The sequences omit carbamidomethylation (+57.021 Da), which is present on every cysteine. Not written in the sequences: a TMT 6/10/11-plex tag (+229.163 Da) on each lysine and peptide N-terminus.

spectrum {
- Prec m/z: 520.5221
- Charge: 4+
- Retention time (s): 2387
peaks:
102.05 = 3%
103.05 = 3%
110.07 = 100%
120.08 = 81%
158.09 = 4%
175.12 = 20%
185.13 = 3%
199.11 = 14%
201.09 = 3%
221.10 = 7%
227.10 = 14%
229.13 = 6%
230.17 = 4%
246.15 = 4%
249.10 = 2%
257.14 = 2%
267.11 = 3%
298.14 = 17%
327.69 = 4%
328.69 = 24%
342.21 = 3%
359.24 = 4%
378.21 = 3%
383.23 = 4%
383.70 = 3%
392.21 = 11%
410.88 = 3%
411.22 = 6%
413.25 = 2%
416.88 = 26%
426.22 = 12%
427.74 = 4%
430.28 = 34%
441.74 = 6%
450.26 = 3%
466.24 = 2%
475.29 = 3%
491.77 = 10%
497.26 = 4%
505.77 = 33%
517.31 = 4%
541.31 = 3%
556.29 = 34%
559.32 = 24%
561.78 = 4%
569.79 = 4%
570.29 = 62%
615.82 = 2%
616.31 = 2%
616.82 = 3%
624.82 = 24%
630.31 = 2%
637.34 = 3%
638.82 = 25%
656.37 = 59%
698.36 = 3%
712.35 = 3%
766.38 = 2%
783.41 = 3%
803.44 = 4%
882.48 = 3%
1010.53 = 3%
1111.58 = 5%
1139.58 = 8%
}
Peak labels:
E immonium 102.05
H immonium 110.07
F immonium 120.08
y1-NH3 158.09
y1 175.12
internal AL 185.13
internal PE-CO 199.11
internal EA 201.09
internal PE 227.10
y2-NH3 229.13
whole tag 230.17
y2 246.15
internal HE-H2O 249.10
internal HE 267.11
internal PEA 298.14
b3++ 327.69
y6++ 328.69
y3-NH3 342.21
y3 359.24
b4-NH3++ 383.70
b4++ 392.21
y4-NH3 413.25
b8+++ 426.22
y4 430.28
b5++ 441.74
b6-NH3++ 497.26
b6++ 505.77
b2 517.31
y5-H2O 541.31
y5 559.32
b7-NH3++ 561.78
b7++ 570.29
b8-NH3++ 630.31
b3-NH3 637.34
b8++ 638.82
y6 656.37
b9++ 712.35
b4-NH3 766.38
b4 783.41
y7 803.44
b5 882.48
b6 1010.53
a7 1111.58
b7 1139.58
Rank 1: MRHEVQEHFPEALAR (confident, 99%)
Calculated monoisotopic mass: 2078.0683 Da
Precursor mass error: -4.3 ppm
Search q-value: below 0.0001
Observed mass: 2078.059 Da

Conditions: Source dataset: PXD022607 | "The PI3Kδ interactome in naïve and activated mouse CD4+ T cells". The sample material stems from Mus musculus. Experimental condition: material: CD4+ T cell blasts; extract: streptavidin affinity purification; mixed: p110δ-AviTag vs control pull-down, unstimulated vs TCR-stimulated. The proteins were cleaved with trypsin. The instrument was Q Exactive Plus, and the fragmentation method was HCD.